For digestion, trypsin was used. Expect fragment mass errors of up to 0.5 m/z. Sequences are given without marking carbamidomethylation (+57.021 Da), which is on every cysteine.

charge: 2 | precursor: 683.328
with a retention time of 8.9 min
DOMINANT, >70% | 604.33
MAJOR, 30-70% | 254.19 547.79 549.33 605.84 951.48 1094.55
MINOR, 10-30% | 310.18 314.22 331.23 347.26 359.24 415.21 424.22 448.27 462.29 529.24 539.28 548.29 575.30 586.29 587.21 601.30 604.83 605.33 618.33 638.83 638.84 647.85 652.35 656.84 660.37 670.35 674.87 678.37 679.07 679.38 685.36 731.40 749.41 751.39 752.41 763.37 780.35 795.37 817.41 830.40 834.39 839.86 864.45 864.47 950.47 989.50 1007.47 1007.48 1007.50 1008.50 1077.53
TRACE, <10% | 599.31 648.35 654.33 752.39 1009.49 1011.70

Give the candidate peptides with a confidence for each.
ASLSGSNAESDSIK [99%]

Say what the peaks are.
  604.33 y12++
  549.33 y5
  254.19 b3-H2O
  547.79 y11++
  1094.55 y11
  950.47 y9
  1007.47 y10
  749.41 y7
  462.29 y4
  331.23 a4
  989.50 y10-H2O
  731.40 y7-H2O
  678.37 y6
  660.37 y6-H2O or a8
  347.26 y3
  647.85 y13++
  817.41 b9
  1077.53 y11-NH3
  359.24 b4
  670.35 b8-H2O
  599.31 b7-H2O

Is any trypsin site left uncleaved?
No, none.

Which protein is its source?
Phosphate metabolism protein 7 (PHM7, Q12252), residues 776 to 789.

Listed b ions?
b4 and b9.

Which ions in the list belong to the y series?
y3, y4, y5, y6, y7, y9, y10, y11, y12 and y13.